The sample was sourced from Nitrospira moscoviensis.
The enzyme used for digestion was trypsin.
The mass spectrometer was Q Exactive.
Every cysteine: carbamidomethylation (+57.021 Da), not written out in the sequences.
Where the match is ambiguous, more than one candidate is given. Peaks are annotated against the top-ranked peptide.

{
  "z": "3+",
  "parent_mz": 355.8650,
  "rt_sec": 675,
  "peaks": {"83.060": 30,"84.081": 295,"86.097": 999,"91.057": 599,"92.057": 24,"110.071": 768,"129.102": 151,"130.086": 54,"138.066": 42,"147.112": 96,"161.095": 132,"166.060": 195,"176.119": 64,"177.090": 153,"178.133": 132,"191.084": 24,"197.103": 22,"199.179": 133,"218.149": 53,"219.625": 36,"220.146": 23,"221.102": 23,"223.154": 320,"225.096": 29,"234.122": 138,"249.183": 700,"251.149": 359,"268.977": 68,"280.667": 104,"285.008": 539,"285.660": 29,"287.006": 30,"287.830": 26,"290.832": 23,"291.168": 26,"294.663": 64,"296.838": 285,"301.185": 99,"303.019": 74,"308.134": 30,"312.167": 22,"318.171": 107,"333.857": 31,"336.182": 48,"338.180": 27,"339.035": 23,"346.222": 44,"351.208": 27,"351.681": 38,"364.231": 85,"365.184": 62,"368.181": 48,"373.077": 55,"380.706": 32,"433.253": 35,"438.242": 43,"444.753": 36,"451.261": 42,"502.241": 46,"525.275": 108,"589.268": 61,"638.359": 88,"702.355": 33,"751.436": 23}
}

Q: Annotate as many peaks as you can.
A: y1 (147.112); y2 (218.149); y3 (365.184); y4 (502.241); y5 (589.268); y6 (702.355); y6++ (351.681); y8+++ (318.171); b2 (251.149); b3 (364.231); b6++ (351.208); y1-H2O (129.102); y1-NH3 (130.086); y3-CH4SO (301.185); y4-CH4SO (438.242); y5-CH4SO (525.275); y6-CH4SO (638.359); b3-H2O (346.222); a2 (223.154); int(LSH) (338.180); int(HILS) (451.261); imm. K-NH3 (84.081); imm. L/I (86.097); imm. H (110.071)

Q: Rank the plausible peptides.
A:
1. LHILSHM[+15.9949]AK, secure